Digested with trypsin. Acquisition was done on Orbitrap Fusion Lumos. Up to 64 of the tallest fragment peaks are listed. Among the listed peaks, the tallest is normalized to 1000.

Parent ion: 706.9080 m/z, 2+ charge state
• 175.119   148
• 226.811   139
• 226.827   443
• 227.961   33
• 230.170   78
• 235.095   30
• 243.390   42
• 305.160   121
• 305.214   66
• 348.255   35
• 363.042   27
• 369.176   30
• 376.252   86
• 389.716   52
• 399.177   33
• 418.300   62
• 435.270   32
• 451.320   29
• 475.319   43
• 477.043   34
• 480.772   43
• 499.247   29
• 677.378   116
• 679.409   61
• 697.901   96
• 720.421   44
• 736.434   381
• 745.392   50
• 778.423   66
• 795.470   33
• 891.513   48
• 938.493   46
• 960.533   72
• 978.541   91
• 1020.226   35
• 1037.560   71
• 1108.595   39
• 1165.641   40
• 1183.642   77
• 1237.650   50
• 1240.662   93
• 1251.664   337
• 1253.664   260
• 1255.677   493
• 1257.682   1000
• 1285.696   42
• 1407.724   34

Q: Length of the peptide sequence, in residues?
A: The peptide is 10 residues long.

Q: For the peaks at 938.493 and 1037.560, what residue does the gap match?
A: Observed difference: 99.067. Matching residue: valine (V). Residue mass: 99.068.

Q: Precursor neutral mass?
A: Subtract 1.00728 from the m/z and multiply the result by 2: 1411.801 Da.

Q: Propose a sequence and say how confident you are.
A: (+304.21)-AVSDTLSLFR (prob. 0.99)

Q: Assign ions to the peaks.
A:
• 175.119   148 y1
• 226.811   139 none
• 226.827   443 none
• 227.961   33 none
• 230.170   78 none
• 235.095   30 none
• 243.390   42 none
• 305.160   121 y2-NH3
• 305.214   66 whole tag
• 348.255   35 a1
• 363.042   27 none
• 369.176   30 none
• 376.252   86 b1
• 389.716   52 none
• 399.177   33 none
• 418.300   62 none
• 435.270   32 y3
• 451.320   29 none
• 475.319   43 b2
• 477.043   34 none
• 480.772   43 none
• 499.247   29 none
• 677.378   116 b4
• 679.409   61 none
• 697.901   96 precursor-H2O²⁺
• 720.421   44 none
• 736.434   381 y6
• 745.392   50 none
• 778.423   66 b5
• 795.470   33 none
• 891.513   48 b6
• 938.493   46 y8
• 960.533   72 b7-H2O
• 978.541   91 b7
• 1020.226   35 none
• 1037.560   71 y9
• 1108.595   39 none
• 1165.641   40 none
• 1183.642   77 none
• 1237.650   50 none
• 1240.662   93 none
• 1251.664   337 none
• 1253.664   260 none
• 1255.677   493 none
• 1257.682   1000 none
• 1285.696   42 none
• 1407.724   34 none